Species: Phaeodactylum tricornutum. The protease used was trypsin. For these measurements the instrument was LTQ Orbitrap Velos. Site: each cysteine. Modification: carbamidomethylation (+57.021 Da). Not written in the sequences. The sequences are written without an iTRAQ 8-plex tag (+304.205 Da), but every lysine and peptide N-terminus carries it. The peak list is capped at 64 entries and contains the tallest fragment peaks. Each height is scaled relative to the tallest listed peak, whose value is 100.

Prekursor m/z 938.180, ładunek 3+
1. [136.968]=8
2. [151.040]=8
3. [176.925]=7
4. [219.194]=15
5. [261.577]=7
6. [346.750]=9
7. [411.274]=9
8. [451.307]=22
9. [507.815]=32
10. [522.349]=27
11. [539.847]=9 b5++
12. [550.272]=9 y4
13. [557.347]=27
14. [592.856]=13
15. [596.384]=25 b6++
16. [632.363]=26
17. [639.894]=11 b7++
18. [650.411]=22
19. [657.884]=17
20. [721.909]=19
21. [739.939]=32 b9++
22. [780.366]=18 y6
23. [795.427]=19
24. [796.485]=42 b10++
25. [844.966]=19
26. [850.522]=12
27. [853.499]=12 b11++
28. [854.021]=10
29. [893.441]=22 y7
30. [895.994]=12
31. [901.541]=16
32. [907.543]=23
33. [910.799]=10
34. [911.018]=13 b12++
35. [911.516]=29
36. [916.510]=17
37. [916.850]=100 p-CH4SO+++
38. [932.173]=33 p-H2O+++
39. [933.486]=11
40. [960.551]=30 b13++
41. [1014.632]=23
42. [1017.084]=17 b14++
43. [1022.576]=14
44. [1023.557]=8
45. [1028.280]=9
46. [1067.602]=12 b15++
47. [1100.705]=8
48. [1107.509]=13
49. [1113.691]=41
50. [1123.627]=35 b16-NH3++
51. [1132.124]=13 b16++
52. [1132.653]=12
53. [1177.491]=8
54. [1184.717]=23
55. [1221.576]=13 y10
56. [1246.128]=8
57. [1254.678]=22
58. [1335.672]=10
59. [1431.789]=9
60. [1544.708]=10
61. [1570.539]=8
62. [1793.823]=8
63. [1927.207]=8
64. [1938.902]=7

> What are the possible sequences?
{"KGGNLLSAELNDVLTEDIM[+15.9949]R": "99%"}

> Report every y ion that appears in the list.
y4, y6, y7 and y10.

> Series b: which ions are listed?
b5, b6, b7, b9, b10, b11, b12, b13, b14, b15 and b16.

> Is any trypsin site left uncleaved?
The enzyme failed to cut after K1, giving a count of 1.